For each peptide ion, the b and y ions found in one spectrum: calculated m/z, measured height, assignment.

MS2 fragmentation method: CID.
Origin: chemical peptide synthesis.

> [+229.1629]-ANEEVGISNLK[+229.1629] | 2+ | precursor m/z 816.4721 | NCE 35
301.207 10 b1
376.276 36 y1
415.250 15 b2
489.360 19 y2
544.293 42 b3
544.829 8 y8++
603.403 22 y3
673.335 92 b4
690.435 84 y4
772.404 67 b5
803.519 16 y5
829.425 42 b6
860.540 100 y6
942.509 50 b7
959.609 56 y7
1029.541 16 b8
1088.651 38 y8
1143.584 21 b9
1217.694 13 y9
1256.668 24 b10
1331.737 21 y10

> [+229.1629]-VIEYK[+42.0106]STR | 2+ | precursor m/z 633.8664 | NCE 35
267.156 1 y4++
276.167 4 y2
329.239 54 b1
363.199 6 y3
442.323 32 b2
452.771 2 b5++
496.287 2 b6++
533.304 9 y4
571.365 72 b3
696.367 79 y5
734.429 28 b4
825.410 39 y6
904.534 46 b5
938.494 100 y7
991.566 20 b6
1092.614 15 b7

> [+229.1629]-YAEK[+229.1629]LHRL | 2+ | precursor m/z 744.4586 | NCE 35
288.203 4 y2
393.234 11 b1
425.262 7 y3
448.306 8 y5++
464.271 5 b2
475.789 2 b4++
512.827 2 y6++
532.331 3 b5++
538.346 6 y4
548.345 4 y7++
593.313 22 b3
600.861 16 b6++
678.911 100 b7++
895.604 24 y5
950.571 9 b4
1024.646 8 y6
1063.655 10 b5
1095.684 18 y7
1200.714 10 b6

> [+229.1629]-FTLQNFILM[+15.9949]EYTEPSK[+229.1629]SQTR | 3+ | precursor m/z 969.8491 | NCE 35
491.257 20 y4
516.804 100 y7++
591.370 20 b3
713.380 60 y10++
719.429 20 b4
833.472 40 b5
907.961 20 y13++
980.540 40 b6
1032.600 100 y7
1093.624 60 b7
1095.059 40 y16++
1161.642 40 y8
1206.708 40 b8
1262.690 40 y9
1266.154 20 y19++
1425.754 20 y10

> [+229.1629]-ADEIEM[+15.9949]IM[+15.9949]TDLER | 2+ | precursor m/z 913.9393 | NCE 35
301.207 12 b1
304.162 3 y2
416.234 83 b2
417.246 100 y3
447.223 1 y7++
532.273 10 y4
545.277 49 b3
585.263 2 y9++
633.320 13 y5
641.805 9 y10++
658.361 29 b4
706.326 3 y11++
763.839 6 y12++
780.356 9 y6
787.404 44 b5
893.440 22 y7
934.439 14 b6
1040.475 16 y8
1047.523 20 b7
1169.518 19 y9
1194.558 8 b8
1282.602 20 y10
1295.606 5 b9
1410.633 44 b10
1411.644 72 y11
1523.717 3 b11
1526.671 5 y12
1652.760 20 b12

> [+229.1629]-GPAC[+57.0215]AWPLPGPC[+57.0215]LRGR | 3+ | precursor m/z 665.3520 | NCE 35
232.140 4 y2
287.192 5 b1
331.182 3 y5++
379.708 9 y6++
384.244 3 b2
388.242 2 y3
408.219 5 y7++
455.282 9 b3
456.745 64 y8++
501.326 6 y4
513.287 6 y9++
561.814 51 y10++
615.312 45 b4
654.853 12 y11++
686.349 100 b5
690.372 9 y12++
758.409 13 y6
770.387 6 y13++
805.906 7 y14++
815.430 11 y7
854.432 32 y15++
872.429 87 b6
881.958 17 b14++
910.469 32 b15++
912.483 63 y8
969.481 3 b7
1025.567 5 y9
1082.565 28 b8
1122.620 13 y10
1236.640 1 b10

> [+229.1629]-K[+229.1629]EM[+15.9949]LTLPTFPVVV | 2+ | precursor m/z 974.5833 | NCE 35
413.276 14 y4
560.344 5 y5
587.428 3 b1
595.865 36 b6++
644.391 3 b7++
694.915 26 b8++
716.471 3 b2
758.445 27 y7
768.449 63 b9++
816.975 10 b10++
863.506 2 b3
866.510 100 b11++
871.529 5 y8
916.044 98 b12++
976.590 2 b4
1077.638 11 b5
1190.722 78 b6
1388.822 9 b8
1535.891 31 b9

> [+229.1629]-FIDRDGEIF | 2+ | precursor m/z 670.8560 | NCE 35
279.170 2 y2
377.239 10 b1
381.229 9 b4++
438.742 67 b5++
467.253 9 b6++
490.323 7 b2
531.775 100 b7++
580.261 4 y5
588.317 46 b8++
605.350 49 b3
736.362 44 y6
761.451 1 b4
851.389 5 y7
876.478 2 b5
964.473 11 y8
1062.542 5 b7
1175.626 2 b8

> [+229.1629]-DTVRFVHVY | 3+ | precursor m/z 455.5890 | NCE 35
182.081 7 y1
281.150 14 y2
345.197 5 b1
351.211 2 b4++
424.745 1 b5++
460.261 1 y7++
474.279 7 b6++
510.785 8 y8++
542.809 100 b7++
592.343 16 b8++